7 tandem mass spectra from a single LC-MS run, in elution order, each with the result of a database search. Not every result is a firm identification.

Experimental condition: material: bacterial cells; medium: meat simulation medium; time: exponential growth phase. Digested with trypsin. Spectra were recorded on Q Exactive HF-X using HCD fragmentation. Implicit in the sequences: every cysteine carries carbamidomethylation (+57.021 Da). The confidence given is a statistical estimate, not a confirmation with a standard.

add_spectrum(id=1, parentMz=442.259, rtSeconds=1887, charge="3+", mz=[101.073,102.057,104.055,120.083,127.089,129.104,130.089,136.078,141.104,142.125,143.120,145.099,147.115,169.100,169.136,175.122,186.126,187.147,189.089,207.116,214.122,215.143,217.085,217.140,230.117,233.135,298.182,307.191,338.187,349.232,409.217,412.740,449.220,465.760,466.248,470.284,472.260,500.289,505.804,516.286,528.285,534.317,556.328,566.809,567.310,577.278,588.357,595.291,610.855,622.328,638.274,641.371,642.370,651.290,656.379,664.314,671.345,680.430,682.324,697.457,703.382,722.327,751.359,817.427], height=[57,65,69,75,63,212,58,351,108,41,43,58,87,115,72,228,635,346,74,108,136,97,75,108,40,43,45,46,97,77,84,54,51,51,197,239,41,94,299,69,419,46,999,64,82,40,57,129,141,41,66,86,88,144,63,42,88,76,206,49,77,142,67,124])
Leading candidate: NVTAGANPVGIRR
Reliability: fairly confident
Bond coverage: 5 of 12
Measured neutral mass: 1323.755 Da
Assigned peaks:
| m/z | ion |
|---|---|
| 556.328 | y11 2+ |
| 186.126 | a2 |
| 505.804 | y10 2+ |
| 470.284 | y9 2+ |
| 175.122 | y1 |
| 214.122 | b2 |
| 567.310 | b12-NH3 2+ |
| 349.232 | y6 2+ |
| 680.430 | y6-NH3 |
| 697.457 | y6 |
| 230.117 | TAG internal |
Apparently also in the isolation window: LREEISEQYR, 3+, precursor 441.57. Ions: y2 338.187, y3 466.248, b4 528.285, y4 595.291, b5 641.371, y5 682.324

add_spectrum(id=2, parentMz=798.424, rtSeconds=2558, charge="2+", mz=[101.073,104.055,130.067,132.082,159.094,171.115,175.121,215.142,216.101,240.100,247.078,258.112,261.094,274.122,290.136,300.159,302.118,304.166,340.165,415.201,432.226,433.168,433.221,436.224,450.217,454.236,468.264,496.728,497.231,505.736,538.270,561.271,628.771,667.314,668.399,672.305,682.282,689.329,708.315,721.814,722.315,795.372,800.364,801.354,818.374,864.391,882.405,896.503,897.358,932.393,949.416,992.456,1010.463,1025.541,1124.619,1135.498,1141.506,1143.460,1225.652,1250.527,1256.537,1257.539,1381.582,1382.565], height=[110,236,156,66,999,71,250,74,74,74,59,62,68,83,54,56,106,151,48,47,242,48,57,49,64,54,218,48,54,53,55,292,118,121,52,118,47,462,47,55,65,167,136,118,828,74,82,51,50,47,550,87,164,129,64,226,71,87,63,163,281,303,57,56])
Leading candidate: ELGATVEEVSLPHSK
Reliability: fairly confident
Bond coverage: 4 of 14
Taxon: Carnobacterium maltaromaticum
Measured neutral mass: 1594.833 Da
Assigned peaks:
| m/z | ion |
|---|---|
| 468.264 | y4 |
| 1025.541 | y9 |
| 215.142 | a2 |
| 1225.652 | b12 |
| 300.159 | b3 |
| 454.236 | b5-H2O |

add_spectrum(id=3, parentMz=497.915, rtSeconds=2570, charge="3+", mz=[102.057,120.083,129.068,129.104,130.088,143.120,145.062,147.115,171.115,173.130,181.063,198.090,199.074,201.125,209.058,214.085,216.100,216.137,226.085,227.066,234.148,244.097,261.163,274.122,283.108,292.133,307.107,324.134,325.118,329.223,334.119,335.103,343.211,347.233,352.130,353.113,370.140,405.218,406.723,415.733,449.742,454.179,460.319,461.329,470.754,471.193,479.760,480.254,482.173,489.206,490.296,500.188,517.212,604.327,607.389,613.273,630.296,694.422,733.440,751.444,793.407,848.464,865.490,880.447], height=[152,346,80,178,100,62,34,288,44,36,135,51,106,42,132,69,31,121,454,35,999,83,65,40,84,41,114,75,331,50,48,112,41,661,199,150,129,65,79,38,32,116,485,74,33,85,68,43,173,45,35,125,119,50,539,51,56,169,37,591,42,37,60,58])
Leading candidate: GLETSVGDEGGFAPR
Reliability: tentative
Measured neutral mass: 1490.723 Da
Assigned peaks:
| m/z | ion |
|---|---|
| 120.083 | imm F |
| 143.120 | a2 |
| 604.327 | y6 |
| 171.115 | b2 |
| 343.211 | y3 |

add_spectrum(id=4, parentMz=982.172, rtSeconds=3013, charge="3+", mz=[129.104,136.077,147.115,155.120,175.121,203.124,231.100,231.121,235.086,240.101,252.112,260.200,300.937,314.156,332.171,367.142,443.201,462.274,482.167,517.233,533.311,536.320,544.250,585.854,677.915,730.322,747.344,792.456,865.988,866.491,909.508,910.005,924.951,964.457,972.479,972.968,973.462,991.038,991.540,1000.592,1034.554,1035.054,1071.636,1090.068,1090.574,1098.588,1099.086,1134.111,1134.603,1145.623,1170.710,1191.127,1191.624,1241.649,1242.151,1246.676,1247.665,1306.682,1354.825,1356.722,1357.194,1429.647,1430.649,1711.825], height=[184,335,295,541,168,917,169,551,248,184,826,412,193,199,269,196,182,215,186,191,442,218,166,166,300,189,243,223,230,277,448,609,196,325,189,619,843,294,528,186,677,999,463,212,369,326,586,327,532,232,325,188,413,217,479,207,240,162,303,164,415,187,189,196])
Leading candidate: VM[+15.9949]TETSAQSYTFNNAIVATGSRPIEIK
Reliability: tentative
Measured neutral mass: 2943.494 Da
Assigned peaks:
| m/z | ion |
|---|---|
| 1071.636 | y10 |
| 260.200 | y2 |
| 136.077 | imm Y |
| 1170.710 | y11 |
| 1354.825 | y13 |
| 677.915 | y13 2+ |
| 147.115 | y1 |
| 536.320 | y10 2+ |
| 1000.592 | y9 |
| 129.104 | y1-H2O |
| 585.854 | y11 2+ |

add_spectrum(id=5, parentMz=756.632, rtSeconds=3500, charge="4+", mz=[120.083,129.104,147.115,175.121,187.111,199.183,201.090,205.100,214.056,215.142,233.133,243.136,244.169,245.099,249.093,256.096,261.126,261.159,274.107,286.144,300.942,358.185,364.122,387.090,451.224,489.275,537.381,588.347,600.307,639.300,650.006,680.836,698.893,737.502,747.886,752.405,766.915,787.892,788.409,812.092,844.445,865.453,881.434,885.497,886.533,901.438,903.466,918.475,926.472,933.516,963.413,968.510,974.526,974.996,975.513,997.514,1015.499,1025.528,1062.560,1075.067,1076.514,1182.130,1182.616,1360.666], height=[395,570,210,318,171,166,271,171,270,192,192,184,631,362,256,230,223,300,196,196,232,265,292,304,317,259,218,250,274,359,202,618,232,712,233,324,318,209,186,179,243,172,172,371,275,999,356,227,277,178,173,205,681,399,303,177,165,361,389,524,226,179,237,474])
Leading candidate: TM[+15.9949]DIGGDKELPYLTLPHEMNPFLGYR
Reliability: fairly confident
Bond coverage: 8 of 25
Measured neutral mass: 3022.499 Da
Assigned peaks:
| m/z | ion |
|---|---|
| 680.836 | y11 2+ |
| 1360.666 | y11 |
| 120.083 | imm F |
| 175.121 | y1 |
| 364.122 | b3 |
| 249.093 | b2 |
| 844.445 | y14 2+ |
| 1076.514 | b10 |
| 650.006 | y16 3+ |
| 997.514 | y8 |
| 963.413 | b9 |

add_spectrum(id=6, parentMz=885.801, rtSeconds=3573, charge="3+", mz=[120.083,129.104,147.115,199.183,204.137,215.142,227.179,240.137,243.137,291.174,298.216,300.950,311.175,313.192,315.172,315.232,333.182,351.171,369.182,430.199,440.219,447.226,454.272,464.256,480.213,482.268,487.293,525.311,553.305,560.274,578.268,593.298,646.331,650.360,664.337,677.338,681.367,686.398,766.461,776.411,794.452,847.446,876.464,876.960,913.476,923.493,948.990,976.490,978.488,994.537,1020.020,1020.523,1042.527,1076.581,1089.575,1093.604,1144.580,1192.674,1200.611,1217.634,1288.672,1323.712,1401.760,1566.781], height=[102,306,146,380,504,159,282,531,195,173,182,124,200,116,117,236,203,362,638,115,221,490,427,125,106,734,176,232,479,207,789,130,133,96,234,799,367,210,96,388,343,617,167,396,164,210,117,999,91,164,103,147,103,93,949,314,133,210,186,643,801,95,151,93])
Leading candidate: LIAAGFGEAPTAINNAMSYIYPDKK
Reliability: fairly confident
Bond coverage: 8 of 24
Taxon: Carnobacterium maltaromaticum
Measured neutral mass: 2654.381 Da
Assigned peaks:
| m/z | ion |
|---|---|
| 199.183 | a2 |
| 129.104 | y1-H2O |
| 227.179 | b2 |
| 298.216 | b3 |
| 487.293 | y4 |
| 913.476 | y16 2+ |
| 147.115 | y1 |
| 1144.580 | y9 |
| 948.990 | y17 2+ |
| 120.083 | imm F |
| 650.360 | y5 |

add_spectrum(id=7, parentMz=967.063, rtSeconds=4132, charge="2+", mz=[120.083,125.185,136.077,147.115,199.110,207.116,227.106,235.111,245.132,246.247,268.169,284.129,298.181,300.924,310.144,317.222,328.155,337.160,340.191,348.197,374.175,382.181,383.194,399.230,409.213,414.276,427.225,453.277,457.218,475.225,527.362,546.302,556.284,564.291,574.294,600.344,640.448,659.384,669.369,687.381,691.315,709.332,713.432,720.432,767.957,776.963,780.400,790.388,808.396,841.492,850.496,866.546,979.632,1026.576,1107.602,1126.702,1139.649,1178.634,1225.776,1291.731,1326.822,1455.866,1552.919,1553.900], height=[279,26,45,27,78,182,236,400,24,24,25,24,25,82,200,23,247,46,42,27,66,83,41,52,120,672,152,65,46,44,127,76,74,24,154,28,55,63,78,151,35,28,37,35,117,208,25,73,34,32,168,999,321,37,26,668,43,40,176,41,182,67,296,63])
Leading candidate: TTLLNVLATLDTATSGTIK
Reliability: tentative
Measured neutral mass: 1932.111 Da
Assigned peaks:
| m/z | ion |
|---|---|
| 687.381 | y14-NH3 2+ |
| 659.384 | y7-H2O |
| 1291.731 | y13 |
| 1178.634 | y12 |
| 147.115 | y1 |
| 1107.602 | y11 |
| 298.181 | b3-H2O |